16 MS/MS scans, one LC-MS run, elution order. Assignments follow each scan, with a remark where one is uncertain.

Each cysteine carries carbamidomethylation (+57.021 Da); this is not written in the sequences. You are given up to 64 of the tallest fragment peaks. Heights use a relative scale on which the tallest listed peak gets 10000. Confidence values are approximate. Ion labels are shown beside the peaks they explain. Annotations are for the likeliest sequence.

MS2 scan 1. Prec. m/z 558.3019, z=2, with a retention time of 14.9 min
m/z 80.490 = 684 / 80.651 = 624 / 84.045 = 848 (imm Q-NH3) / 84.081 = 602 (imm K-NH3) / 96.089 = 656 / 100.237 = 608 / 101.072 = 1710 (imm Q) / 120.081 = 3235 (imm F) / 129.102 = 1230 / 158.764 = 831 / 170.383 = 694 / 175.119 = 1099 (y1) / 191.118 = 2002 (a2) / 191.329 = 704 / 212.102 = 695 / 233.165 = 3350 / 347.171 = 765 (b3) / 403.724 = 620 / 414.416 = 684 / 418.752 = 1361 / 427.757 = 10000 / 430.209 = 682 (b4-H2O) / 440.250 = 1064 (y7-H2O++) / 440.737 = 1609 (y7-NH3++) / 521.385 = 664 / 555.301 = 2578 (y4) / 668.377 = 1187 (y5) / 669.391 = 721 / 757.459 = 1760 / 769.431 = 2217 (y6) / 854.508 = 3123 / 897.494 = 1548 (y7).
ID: AFQTIHKDR
Posterior probability: 99%
Precursor error: +0.8 ppm

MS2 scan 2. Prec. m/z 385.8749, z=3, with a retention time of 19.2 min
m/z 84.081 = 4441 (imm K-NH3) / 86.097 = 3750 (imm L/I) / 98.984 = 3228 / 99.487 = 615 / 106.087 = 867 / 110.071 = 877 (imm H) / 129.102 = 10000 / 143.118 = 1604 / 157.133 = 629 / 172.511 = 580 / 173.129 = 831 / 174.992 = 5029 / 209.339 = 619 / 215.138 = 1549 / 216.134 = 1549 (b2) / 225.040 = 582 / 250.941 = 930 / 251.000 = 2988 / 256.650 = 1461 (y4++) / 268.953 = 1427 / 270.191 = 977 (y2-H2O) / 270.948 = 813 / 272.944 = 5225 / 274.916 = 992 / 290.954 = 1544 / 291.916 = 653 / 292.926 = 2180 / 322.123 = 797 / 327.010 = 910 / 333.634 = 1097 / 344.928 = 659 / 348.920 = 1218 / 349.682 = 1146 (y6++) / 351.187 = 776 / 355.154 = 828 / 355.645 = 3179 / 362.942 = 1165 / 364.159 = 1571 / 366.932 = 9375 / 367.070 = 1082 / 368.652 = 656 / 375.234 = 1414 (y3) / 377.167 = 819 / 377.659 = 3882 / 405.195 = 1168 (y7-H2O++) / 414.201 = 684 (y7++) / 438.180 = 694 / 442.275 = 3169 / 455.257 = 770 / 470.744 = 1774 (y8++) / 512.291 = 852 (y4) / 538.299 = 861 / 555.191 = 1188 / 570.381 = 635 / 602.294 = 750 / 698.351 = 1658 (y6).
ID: SKLEADHSRL
Posterior probability: 99%
Precursor error: -1.3 ppm

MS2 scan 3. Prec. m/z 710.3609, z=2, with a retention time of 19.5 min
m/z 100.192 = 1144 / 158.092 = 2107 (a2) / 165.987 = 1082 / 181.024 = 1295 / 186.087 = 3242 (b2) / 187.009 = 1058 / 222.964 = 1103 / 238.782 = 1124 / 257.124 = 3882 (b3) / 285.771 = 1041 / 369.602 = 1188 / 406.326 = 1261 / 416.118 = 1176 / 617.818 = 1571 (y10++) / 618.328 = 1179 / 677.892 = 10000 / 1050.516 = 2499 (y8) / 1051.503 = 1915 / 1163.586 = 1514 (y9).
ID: NAALEEEEMKKK
Posterior probability: 90%
Precursor error: -0.2 ppm

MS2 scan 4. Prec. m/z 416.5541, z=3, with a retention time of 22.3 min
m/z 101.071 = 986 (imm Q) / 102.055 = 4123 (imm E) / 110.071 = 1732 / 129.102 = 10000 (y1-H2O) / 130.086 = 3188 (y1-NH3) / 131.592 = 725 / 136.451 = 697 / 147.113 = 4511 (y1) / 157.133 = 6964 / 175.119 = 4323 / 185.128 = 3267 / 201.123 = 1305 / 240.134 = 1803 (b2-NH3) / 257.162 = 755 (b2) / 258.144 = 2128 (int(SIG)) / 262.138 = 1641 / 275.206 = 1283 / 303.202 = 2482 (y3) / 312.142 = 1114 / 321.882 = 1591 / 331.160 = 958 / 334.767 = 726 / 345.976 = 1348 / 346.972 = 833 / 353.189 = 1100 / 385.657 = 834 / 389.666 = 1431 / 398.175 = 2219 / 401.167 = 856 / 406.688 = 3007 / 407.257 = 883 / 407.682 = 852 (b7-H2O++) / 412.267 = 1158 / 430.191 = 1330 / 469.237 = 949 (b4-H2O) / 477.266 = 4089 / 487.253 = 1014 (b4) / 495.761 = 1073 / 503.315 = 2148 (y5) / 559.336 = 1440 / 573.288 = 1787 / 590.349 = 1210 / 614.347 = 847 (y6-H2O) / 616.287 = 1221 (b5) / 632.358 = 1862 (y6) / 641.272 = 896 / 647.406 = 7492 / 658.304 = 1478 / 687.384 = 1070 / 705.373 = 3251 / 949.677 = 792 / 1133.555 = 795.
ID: KQETEESIGVK
Posterior probability: 99%
Precursor error: -0.0 ppm

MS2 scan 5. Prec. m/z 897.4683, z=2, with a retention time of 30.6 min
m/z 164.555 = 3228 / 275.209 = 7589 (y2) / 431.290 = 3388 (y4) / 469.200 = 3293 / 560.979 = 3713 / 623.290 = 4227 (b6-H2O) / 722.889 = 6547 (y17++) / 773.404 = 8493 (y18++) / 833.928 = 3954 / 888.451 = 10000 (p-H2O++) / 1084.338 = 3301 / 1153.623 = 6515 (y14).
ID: TFTGPHGGGGPGSGPVGVKK
Posterior probability: 90%
Precursor error: +0.0 ppm

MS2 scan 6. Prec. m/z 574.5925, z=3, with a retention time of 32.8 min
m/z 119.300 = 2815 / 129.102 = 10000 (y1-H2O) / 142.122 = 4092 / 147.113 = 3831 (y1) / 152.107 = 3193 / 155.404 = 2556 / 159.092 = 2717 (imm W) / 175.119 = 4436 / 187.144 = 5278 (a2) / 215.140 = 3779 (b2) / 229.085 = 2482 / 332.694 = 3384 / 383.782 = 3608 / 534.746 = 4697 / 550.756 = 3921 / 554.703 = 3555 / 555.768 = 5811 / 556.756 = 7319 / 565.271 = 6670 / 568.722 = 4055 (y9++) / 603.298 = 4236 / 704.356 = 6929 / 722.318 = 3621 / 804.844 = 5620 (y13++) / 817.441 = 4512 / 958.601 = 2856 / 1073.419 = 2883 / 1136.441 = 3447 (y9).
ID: LTGWKHDDNMTM[+15.9949]EK
Posterior probability: 50%
Other candidates: LTGWKHDDNM[+15.9949]TMEK (prob. 35%)

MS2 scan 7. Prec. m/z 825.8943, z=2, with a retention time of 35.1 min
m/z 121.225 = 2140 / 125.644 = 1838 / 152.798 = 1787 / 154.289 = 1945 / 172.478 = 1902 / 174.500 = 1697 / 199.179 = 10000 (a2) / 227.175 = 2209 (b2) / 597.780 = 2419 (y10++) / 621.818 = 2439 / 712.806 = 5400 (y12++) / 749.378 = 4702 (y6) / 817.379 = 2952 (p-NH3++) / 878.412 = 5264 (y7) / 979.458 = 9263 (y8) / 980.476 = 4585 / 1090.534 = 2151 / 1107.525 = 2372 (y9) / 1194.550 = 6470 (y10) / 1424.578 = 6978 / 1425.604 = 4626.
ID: LLDDSQTETDETKR
Posterior probability: 90%
Precursor error: -0.2 ppm

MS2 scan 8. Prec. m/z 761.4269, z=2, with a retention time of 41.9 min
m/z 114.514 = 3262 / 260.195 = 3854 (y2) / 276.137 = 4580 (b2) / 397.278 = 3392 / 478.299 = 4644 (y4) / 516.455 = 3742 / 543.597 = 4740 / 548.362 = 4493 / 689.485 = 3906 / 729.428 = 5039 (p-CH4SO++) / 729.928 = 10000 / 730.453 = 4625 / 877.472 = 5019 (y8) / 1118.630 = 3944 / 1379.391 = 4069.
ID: M[+15.9949]KQKIEQAAAFIK
Posterior probability: 90%
Precursor error: +0.5 ppm

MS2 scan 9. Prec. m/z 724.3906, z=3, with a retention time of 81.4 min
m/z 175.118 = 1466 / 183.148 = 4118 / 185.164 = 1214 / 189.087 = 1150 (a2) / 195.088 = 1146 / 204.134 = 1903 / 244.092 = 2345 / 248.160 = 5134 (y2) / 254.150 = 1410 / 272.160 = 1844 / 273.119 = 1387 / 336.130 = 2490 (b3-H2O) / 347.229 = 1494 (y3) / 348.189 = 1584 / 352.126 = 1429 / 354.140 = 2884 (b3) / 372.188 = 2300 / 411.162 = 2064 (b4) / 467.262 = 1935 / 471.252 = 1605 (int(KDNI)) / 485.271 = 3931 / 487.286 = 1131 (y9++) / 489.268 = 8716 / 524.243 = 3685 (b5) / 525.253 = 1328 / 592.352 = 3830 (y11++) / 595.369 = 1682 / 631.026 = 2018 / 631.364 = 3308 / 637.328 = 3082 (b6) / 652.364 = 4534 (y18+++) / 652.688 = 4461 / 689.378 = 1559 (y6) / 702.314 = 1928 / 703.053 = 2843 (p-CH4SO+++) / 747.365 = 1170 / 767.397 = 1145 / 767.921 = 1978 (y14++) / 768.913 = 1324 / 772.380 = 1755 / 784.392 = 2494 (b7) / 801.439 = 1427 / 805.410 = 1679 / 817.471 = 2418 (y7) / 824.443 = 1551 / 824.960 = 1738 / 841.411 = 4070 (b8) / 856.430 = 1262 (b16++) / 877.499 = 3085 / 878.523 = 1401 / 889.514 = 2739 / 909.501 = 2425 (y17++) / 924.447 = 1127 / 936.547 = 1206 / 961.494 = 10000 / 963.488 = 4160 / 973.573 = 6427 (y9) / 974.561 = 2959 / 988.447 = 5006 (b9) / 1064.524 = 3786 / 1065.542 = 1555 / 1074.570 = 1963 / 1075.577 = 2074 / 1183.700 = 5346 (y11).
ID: SEHGLLFGM[+15.9949]PIGVKDNIVTK
Posterior probability: 99%
Precursor error: +2.0 ppm

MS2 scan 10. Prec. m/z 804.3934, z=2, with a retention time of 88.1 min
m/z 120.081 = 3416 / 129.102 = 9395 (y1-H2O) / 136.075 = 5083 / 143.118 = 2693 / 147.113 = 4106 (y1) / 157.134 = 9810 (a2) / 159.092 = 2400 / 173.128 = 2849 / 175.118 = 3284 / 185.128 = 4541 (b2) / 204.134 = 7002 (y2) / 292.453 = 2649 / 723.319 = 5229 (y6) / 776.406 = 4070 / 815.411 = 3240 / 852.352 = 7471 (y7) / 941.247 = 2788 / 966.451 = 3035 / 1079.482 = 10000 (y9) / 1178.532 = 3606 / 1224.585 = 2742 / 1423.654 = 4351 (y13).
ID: AIGSTVNIECDMIGK
Posterior probability: 99%
Precursor error: +1.7 ppm

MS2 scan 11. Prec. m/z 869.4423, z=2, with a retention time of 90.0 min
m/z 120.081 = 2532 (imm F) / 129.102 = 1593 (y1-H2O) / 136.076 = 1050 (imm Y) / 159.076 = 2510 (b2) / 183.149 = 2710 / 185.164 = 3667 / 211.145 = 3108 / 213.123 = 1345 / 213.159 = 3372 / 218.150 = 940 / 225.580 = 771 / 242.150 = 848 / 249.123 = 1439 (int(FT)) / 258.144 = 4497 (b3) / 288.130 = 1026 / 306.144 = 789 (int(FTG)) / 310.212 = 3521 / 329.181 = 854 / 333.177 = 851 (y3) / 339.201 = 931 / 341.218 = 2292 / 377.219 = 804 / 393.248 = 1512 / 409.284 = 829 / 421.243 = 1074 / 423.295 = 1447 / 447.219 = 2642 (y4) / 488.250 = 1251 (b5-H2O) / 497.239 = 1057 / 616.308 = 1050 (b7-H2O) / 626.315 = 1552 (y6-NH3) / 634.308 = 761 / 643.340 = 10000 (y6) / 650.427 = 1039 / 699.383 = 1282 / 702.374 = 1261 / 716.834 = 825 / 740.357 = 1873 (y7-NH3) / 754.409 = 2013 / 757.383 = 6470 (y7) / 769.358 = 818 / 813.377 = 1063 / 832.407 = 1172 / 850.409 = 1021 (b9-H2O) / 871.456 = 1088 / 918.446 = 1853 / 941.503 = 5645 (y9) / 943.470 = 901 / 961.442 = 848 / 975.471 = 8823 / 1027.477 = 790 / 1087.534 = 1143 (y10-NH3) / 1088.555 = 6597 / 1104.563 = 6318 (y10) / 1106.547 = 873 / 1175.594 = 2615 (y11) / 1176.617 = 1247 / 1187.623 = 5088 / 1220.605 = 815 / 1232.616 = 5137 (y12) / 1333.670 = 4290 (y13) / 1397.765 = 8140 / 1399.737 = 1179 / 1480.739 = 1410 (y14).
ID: TGVFTGAYAINPVNGEK
Posterior probability: 99%
Precursor error: -1.9 ppm
Probable co-eluting peptide: VLQPIVIGSENEIQAK, 2+, precursor 869.49. Ions: 213.159 -> b2, 218.150 -> y2, 341.218 -> b3, 702.374 -> y6, 918.446 -> y8, 975.471 -> y9, 1088.555 -> y10, 1187.623 -> y11, 1397.765 -> y13

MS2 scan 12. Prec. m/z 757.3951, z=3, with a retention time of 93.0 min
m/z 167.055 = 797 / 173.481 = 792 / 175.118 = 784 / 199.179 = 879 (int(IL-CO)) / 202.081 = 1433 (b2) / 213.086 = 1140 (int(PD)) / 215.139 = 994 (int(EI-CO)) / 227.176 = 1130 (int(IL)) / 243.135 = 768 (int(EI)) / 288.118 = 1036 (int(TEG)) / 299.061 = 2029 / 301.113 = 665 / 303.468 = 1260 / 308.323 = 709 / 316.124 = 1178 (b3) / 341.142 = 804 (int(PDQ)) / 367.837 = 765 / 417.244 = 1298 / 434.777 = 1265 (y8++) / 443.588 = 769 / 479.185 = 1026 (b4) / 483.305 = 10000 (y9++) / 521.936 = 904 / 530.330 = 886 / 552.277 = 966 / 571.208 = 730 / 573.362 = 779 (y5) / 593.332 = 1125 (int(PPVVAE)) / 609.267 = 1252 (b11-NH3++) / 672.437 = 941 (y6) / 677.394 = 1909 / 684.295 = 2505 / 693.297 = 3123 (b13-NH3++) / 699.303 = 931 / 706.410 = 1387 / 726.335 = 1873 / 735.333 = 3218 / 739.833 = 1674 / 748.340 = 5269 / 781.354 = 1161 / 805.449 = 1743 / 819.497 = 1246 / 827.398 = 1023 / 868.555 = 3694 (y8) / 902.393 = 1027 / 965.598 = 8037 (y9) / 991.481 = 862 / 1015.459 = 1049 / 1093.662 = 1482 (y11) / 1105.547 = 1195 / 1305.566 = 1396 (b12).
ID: SNNYKPDQTEGAPPVVAEILK
Posterior probability: 90%
Precursor error: +2.0 ppm

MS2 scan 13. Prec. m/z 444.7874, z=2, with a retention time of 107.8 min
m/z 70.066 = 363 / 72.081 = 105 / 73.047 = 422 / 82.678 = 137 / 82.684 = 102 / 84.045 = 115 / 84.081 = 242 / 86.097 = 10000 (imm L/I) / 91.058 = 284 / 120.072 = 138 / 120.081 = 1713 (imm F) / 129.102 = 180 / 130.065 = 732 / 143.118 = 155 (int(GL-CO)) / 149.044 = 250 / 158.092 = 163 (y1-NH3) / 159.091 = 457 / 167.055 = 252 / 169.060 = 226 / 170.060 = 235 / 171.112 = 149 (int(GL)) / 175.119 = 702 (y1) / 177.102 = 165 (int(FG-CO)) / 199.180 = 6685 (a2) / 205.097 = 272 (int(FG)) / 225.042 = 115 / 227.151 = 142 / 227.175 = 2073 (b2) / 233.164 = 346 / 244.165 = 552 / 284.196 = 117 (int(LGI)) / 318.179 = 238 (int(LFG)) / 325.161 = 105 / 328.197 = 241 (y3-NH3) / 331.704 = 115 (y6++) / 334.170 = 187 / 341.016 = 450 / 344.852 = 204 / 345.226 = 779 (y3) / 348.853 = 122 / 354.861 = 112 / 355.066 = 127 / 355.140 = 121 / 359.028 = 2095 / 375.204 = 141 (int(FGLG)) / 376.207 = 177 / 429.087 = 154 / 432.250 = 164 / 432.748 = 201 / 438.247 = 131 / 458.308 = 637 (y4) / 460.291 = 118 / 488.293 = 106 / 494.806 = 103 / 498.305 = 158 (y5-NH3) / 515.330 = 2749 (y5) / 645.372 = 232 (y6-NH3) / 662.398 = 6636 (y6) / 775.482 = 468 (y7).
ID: LLFGLGIR
Posterior probability: 99%
Precursor error: +1.1 ppm

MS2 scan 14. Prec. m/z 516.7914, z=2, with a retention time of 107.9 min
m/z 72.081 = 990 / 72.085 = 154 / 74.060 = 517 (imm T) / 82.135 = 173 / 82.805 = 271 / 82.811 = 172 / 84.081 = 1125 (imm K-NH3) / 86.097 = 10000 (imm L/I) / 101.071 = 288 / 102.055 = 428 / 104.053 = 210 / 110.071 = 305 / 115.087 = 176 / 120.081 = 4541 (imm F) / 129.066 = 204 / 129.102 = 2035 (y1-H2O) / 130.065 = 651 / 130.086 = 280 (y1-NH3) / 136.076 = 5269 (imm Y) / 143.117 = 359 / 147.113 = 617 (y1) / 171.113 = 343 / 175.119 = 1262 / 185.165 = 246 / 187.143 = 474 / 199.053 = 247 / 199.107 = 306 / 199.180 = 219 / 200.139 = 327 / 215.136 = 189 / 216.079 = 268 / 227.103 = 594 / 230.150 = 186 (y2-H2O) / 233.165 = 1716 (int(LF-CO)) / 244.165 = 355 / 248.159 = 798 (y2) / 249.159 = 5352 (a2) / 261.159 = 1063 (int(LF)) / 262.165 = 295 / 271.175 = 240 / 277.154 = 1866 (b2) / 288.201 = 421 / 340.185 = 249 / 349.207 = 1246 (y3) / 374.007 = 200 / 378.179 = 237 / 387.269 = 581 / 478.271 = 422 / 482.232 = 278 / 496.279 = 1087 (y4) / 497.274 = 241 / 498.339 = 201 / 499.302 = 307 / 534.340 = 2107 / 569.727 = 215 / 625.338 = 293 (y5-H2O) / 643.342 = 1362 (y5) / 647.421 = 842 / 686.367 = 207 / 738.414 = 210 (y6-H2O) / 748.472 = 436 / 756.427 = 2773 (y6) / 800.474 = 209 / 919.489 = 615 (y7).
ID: LYLFFTTK
Posterior probability: 99%
Precursor error: -0.9 ppm

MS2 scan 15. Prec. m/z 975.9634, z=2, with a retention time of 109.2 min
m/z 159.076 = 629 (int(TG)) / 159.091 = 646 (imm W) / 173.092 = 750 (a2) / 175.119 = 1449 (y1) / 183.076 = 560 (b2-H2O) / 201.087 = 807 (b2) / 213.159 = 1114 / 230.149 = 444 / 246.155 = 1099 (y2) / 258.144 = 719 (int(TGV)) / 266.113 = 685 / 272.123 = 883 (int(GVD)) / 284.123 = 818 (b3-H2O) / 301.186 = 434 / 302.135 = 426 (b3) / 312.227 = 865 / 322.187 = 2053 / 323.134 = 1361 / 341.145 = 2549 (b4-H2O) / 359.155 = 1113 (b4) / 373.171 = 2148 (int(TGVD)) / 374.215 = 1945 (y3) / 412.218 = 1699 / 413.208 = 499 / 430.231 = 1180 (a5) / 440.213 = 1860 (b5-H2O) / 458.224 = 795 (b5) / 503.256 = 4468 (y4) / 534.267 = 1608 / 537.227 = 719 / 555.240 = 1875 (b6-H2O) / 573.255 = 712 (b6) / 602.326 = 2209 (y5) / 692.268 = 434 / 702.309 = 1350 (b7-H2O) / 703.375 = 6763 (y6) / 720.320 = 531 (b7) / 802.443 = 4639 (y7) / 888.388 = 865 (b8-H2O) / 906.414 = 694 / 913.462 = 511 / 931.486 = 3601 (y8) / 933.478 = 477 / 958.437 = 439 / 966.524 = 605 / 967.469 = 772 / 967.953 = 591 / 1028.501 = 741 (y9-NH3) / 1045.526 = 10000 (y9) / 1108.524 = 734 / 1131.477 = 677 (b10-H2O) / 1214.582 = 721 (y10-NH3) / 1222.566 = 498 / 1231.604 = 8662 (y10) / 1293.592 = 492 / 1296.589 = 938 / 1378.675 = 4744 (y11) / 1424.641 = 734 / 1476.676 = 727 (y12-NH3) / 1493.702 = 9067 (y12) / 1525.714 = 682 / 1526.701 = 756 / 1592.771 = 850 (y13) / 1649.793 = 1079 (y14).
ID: EATGVDFWNEVTVEQAR
Posterior probability: 99%
Precursor error: +0.2 ppm

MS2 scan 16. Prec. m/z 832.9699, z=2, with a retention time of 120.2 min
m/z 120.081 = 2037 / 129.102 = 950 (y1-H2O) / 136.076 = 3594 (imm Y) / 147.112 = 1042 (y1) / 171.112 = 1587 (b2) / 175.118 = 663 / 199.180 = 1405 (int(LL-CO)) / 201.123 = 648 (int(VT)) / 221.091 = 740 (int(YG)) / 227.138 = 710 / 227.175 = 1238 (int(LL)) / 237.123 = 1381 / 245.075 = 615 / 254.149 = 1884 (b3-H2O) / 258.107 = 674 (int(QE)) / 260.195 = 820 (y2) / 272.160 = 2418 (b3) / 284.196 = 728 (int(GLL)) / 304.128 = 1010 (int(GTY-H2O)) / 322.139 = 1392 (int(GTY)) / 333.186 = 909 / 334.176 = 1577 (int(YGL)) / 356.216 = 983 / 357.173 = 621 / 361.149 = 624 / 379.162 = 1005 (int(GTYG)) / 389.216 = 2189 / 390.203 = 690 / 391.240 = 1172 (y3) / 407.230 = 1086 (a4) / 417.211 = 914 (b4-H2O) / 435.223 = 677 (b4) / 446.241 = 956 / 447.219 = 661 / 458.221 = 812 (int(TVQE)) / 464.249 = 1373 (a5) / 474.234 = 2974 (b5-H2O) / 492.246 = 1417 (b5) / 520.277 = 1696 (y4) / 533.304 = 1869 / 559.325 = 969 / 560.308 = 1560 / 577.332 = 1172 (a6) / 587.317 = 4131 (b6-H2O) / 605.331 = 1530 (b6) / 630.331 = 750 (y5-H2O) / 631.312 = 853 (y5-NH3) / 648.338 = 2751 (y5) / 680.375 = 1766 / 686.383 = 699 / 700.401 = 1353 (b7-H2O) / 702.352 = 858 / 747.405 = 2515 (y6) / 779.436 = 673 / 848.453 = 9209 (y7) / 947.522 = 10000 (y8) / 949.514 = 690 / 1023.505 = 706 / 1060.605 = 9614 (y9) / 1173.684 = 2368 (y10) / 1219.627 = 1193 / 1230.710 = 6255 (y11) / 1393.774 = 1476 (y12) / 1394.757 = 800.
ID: IGTYGLLVTVQEMLK
Posterior probability: 99%
Precursor error: +2.0 ppm

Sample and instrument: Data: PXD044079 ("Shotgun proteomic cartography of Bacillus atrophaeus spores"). The sample analysed here came from Bacillus atrophaeus ATCC 9372. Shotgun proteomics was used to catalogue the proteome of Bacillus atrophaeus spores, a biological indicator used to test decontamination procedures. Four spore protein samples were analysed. The sample: strain: ATCC 9372; material: spores; extract: SDS-PAGE single band, trypsin digest. Cleavage enzyme: trypsin. Instrument used: Q Exactive HF.